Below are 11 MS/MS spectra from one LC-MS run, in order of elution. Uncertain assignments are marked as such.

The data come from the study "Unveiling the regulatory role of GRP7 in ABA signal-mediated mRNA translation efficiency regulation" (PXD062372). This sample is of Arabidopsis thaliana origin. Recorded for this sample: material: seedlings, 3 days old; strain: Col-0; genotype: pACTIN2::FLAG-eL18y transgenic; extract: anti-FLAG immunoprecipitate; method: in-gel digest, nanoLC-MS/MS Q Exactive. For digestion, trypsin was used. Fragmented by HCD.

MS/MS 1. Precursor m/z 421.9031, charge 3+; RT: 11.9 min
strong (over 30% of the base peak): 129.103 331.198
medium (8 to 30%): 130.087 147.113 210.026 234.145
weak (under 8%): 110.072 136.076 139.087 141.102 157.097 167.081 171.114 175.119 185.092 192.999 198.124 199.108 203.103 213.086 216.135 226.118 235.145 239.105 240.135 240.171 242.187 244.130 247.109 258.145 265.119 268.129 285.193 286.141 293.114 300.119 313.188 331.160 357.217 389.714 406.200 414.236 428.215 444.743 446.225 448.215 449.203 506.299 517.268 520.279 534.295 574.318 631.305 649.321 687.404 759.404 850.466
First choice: (cam)-VKEYLKDPSK (75%)
Ions assigned:
147.113: y(1)
234.145: y(2)
331.198: y(3)
446.225: y(4)
574.318: y(5)
687.404: y(6)
850.466: y(7)
157.097: b(1)
285.193: b(2)
414.236: b(3)
130.087: y(1)-NH3
216.135: y(2)-H2O
313.188: y(3)-H2O
428.215: y(4)-H2O
199.108: b(3)-NH3 2+
129.103: a(1)
167.081: PS-H2O internal
185.092: PS internal
213.086: DP internal
240.135: KE-H2O internal
242.187: LK internal
244.130: KD internal
258.145: KE internal
265.119: EY-CO internal
293.114: EY internal
300.119: DPS internal
357.217: LKD internal
406.200: EYL internal
520.279: YLKD internal
534.295: KEYL internal
136.076: Imm-Y

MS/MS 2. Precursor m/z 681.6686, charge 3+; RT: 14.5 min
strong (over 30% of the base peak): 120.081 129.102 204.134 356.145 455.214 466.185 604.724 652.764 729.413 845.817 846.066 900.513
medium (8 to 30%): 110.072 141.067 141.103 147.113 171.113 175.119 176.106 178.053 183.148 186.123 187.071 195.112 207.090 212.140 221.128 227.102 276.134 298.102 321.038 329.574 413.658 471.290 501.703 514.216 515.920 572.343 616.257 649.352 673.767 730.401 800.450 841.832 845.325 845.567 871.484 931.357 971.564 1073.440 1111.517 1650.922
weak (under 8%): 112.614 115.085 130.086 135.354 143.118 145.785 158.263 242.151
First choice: KDGE(cam)EGEEAAVAAPEEVKK (10%); alternatively KDGEE(cam)GEEAAVAAPEEVKK (10%); alternatively KDGEEGEE(cam)AAVAAPEEVKK (5%); alternatively KDGEEGE(cam)EAAVAAPEEVKK (5%)
Ions assigned under the best match:
147.113: y(1)
729.413: y(6)
800.450: y(7)
871.484: y(8)
616.257: b(5)
931.357: b(8)
466.185: b(8) 2+
501.703: b(9) 2+
1073.440: b(10)
129.102: y(1)-H2O
130.086: y(1)-NH3
227.102: b(2)-NH3

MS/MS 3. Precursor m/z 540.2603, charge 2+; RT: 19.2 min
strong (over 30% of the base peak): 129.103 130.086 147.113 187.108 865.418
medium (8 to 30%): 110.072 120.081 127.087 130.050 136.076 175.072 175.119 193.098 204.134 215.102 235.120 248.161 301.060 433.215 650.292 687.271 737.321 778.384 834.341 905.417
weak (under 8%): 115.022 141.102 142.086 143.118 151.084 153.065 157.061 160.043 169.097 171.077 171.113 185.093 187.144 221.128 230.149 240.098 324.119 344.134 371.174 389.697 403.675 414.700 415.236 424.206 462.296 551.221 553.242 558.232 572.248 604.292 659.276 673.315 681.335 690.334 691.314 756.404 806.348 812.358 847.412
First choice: DVSPHEFVK, carrying a sodium ion in place of a proton (+21.982 Da) at an undetermined site (90%)
Taxon: Arabidopsis thaliana
Ions assigned:
147.113: y(1)
681.335: y(5)
778.384: y(6)
389.697: y(6) 2+
865.418: y(7)
433.215: y(7) 2+
215.102: b(2)
687.271: b(6)
834.341: b(7)
129.103: y(1)-H2O
130.086: y(1)-NH3
847.412: y(7)-H2O
424.206: y(7)-H2O 2+
187.108: a(2)
659.276: a(6)
806.348: a(7)
185.093: SP internal
235.120: PH internal
110.072: Imm-H
120.081: Imm-F

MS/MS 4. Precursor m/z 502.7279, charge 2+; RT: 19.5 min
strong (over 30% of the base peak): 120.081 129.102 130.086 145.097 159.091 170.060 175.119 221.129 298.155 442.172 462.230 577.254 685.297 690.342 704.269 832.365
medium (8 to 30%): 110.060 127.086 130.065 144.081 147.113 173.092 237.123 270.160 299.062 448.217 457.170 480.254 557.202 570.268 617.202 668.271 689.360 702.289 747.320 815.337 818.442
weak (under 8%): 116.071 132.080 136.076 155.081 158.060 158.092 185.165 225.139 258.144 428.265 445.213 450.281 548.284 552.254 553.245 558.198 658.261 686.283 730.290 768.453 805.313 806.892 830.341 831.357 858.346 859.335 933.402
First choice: ATFDC(cam)LQK and a sodium ion in place of a proton (+21.982 Da), position not fixed by the fragments (90%)
Ions assigned:
147.113: y(1)
548.284: y(4)
685.297: y(5)
832.365: y(6)
933.402: y(7)
173.092: b(2)
457.170: b(4)
617.202: b(5)
730.290: b(6)
858.346: b(7)
129.102: y(1)-H2O
130.086: y(1)-NH3
258.144: y(2)-NH3
668.271: y(5)-NH3
815.337: y(6)-NH3
155.081: b(2)-H2O
145.097: a(2)
702.289: a(6)
558.198: FD(na)C(cam)L internal
120.081: Imm-F

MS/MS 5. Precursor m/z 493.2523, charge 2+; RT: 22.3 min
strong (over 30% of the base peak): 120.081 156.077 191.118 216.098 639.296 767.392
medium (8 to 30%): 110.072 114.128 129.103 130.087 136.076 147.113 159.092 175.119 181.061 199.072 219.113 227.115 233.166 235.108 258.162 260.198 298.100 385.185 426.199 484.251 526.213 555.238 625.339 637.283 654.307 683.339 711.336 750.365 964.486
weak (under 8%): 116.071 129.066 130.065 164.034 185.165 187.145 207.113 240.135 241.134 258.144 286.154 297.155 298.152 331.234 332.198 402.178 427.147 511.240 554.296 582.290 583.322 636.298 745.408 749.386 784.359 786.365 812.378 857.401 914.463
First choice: AFLVEEQK plus a sodium ion in place of a proton (+21.982 Da), site not determined (90%)
Ions assigned:
147.113: y(1)
426.199: y(3)
555.238: y(4)
654.307: y(5)
767.392: y(6)
914.463: y(7)
219.113: b(2)
332.198: b(3)
711.336: b(6)
129.103: y(1)-H2O
130.087: y(1)-NH3
258.144: y(2)-NH3
636.298: y(5)-H2O
637.283: y(5)-NH3
749.386: y(6)-H2O
750.365: y(6)-NH3
191.118: a(2)
683.339: a(6)
484.251: precursor-H2O 2+
120.081: Imm-F

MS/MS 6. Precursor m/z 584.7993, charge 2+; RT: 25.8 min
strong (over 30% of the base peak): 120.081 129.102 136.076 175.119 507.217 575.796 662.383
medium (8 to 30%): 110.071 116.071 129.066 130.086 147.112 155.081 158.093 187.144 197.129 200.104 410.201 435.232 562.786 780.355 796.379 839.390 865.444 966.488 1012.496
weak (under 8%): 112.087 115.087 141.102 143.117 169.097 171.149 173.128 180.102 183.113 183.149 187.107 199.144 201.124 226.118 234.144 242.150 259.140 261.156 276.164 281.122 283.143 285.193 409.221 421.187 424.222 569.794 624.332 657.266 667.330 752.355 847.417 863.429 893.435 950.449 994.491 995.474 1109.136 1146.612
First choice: AGALGDSVSITR with a sodium ion in place of a proton (+21.982 Da) (unlocalised) (90%)
Taxon: Arabidopsis thaliana
Ions assigned:
175.119: y(1)
276.164: y(2)
662.383: y(6)
129.066: b(2)
200.104: b(3)
507.217: b(6)
780.355: b(9)
893.435: b(10)
994.491: b(11)
158.093: y(1)-NH3
259.140: y(2)-NH3
839.390: y(8)-NH3
752.355: a(9)
865.444: a(10)
966.488: a(11)
575.796: precursor-H2O 2+
242.150: GAL internal
112.087: Imm-R-NH3

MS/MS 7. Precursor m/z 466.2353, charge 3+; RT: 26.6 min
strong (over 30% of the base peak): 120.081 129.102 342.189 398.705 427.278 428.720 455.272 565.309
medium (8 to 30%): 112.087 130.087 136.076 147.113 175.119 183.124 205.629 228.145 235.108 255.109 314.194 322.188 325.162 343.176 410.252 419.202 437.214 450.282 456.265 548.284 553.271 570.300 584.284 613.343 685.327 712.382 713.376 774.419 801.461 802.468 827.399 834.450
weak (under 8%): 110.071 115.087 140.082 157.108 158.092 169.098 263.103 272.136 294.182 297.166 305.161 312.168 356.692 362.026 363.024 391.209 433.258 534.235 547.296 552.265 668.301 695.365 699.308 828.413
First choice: RANLN(deam)DFDRFK (95%)
Mods: deamidation on N5
Residues the ladder does not order: R1-A2
Ions assigned:
147.113: y(1)
294.182: y(2)
450.282: y(3)
565.309: y(4)
712.382: y(5)
356.692: y(5) 2+
827.399: y(6)
228.145: b(2)
342.189: b(3)
455.272: b(4)
570.300: b(5)
685.327: b(6)
552.265: b(9) 2+
129.102: y(1)-H2O
130.087: y(1)-NH3
433.258: y(3)-NH3
547.296: y(4)-H2O
548.284: y(4)-NH3
325.162: b(3)-NH3
553.271: b(5)-NH3
668.301: b(6)-NH3
314.194: a(3)
427.278: a(4)
235.108: DF-CO internal
263.103: DF internal
272.136: DR internal
419.202: FDR internal
534.235: DFDR internal
112.087: Imm-R-NH3
120.081: Imm-F

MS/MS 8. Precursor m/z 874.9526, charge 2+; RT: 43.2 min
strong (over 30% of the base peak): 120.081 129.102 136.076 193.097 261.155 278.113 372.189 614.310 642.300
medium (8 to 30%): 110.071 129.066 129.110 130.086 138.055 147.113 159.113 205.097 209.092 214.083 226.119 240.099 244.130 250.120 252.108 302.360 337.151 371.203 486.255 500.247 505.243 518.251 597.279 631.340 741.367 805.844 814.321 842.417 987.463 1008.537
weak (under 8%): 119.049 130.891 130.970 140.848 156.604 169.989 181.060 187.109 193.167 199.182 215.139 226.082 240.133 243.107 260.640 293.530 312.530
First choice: (cam)-YGLNHVTYLIEQNK (75%)
Ions assigned:
147.113: y(1)
261.155: y(2)
631.340: y(5)
1008.537: y(8)
278.113: b(2)
505.243: b(4)
642.300: b(5)
741.367: b(6)
842.417: b(7)
129.102: y(1)-H2O
130.086: y(1)-NH3
244.130: y(2)-NH3
371.203: y(3)-H2O
372.189: y(3)-NH3
500.247: y(4)-H2O
614.310: y(5)-NH3
987.463: b(8)-H2O
193.097: a(1)
250.120: a(2)
243.107: QN internal
252.108: NH internal
110.071: Imm-H
136.076: Imm-Y

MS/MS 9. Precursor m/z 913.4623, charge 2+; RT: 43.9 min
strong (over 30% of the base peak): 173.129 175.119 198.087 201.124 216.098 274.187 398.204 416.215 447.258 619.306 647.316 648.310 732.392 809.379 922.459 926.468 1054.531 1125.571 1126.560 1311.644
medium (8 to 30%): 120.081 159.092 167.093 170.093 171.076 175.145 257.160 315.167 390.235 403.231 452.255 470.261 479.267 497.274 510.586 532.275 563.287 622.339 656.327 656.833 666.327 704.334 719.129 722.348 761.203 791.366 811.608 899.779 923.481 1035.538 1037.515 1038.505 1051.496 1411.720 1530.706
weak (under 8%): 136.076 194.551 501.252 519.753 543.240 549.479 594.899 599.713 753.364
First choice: SLNTVWAQH(cam)LSEEVR (75%)
Ions assigned:
175.119: y(1)
274.187: y(2)
403.231: y(3)
532.275: y(4)
619.306: y(5)
732.392: y(6)
926.468: y(7)
1054.531: y(8)
1125.571: y(9)
563.287: y(9) 2+
1311.644: y(10)
656.327: y(10) 2+
201.124: b(2)
315.167: b(3)
416.215: b(4)
257.160: y(2)-NH3
647.316: y(10)-H2O 2+
398.204: b(4)-H2O
497.274: b(5)-H2O
173.129: a(2)
198.087: NT-H2O internal
216.098: NT internal
159.092: Imm-W

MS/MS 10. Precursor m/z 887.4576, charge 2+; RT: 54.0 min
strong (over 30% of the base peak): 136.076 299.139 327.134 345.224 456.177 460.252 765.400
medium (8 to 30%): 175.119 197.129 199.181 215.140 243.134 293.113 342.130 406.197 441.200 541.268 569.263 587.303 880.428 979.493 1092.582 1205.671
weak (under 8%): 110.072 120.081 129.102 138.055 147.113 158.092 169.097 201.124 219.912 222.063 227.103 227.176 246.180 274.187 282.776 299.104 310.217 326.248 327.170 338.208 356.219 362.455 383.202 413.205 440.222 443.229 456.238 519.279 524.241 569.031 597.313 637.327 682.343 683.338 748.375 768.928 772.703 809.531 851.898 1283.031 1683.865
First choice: YYEIILVDPAHN(deam)AVR (99%)
Mods: deamidation on N12
Residues the ladder does not order: P9-A10
Ions assigned:
175.119: y(1)
274.187: y(2)
345.224: y(3)
460.252: y(4)
597.313: y(5)
765.400: y(7)
383.202: y(7) 2+
880.428: y(8)
979.493: y(9)
1092.582: y(10)
1205.671: y(11)
327.134: b(2)
456.177: b(3)
569.263: b(4)
682.343: b(5)
158.092: y(1)-NH3
443.229: y(4)-NH3
748.375: y(7)-NH3
299.139: a(2)
541.268: a(4)
169.097: PA internal
199.181: II-CO internal
215.140: EI-CO internal
227.176: II internal
243.134: EI internal
293.113: YE internal
338.208: EII-H2O internal
356.219: EII internal
406.197: YEI internal
519.279: YEII internal
110.072: Imm-H
136.076: Imm-Y

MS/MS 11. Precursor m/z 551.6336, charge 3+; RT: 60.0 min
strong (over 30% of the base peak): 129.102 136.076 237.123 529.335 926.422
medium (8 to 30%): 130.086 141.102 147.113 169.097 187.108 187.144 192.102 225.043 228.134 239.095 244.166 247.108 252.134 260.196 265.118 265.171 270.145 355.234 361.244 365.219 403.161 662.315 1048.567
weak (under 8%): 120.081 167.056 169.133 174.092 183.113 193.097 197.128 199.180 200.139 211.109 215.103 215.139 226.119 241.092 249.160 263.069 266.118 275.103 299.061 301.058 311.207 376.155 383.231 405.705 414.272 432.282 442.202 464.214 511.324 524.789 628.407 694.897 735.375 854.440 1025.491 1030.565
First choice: TYLNLPSDVVPATLK and a sodium ion in place of a proton (+21.982 Da), position not fixed by the fragments (90%)
Ions assigned:
147.113: y(1)
260.196: y(2)
361.244: y(3)
432.282: y(4)
529.335: y(5)
265.171: y(5) 2+
628.407: y(6)
1048.567: y(10)
524.789: y(10) 2+
694.897: y(13) 2+
265.118: b(2)
926.422: b(8)
1025.491: b(9)
129.102: y(1)-H2O
130.086: y(1)-NH3
414.272: y(4)-H2O
511.324: y(5)-H2O
355.234: y(7)-H2O 2+
1030.565: y(10)-H2O
247.108: b(2)-H2O
237.123: a(2)
141.102: PA-CO internal
169.097: PA internal
169.133: VP-CO internal
187.144: TL-CO internal
197.128: VP internal
200.139: LN-CO internal
215.139: TL internal
228.134: LN internal
252.134: PAT-H2O internal
270.145: PAT internal
383.231: PATL internal
136.076: Imm-Y